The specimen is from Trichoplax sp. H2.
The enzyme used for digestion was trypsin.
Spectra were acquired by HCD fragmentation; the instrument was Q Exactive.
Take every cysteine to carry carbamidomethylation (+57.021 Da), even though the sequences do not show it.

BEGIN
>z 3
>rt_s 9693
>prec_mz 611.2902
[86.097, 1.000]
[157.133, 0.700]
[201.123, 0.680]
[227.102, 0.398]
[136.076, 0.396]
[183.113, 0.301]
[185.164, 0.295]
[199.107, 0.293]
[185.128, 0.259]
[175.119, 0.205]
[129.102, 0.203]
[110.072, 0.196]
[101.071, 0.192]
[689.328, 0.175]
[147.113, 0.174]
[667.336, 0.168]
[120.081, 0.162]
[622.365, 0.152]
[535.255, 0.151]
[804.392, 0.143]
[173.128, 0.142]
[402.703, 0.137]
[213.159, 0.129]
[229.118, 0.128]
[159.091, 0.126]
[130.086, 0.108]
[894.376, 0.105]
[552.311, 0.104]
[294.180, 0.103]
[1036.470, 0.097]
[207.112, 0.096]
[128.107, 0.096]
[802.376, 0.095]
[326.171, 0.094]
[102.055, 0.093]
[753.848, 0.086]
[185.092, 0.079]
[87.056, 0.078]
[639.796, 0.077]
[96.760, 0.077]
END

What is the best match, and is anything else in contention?
EVPEVNSSWHDTYIR
Conf.: very strong
Runners-up: none found

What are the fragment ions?
86.097 -> immonium L/I | 201.123 -> a2 | 227.102 -> internal PE | 136.076 -> immonium Y | 199.107 -> internal PE-CO | 175.119 -> y1 | 110.072 -> immonium H | 689.328 -> y11++ | 667.336 -> y5 | 535.255 -> y13+++ | 804.392 -> y6 | 402.703 -> y6++ | 229.118 -> b2 | 159.091 -> immonium W | 552.311 -> y4 | 802.376 -> y13++ | 326.171 -> b3 | 102.055 -> a1 | 753.848 -> y12++ | 87.056 -> immonium N | 639.796 -> y10++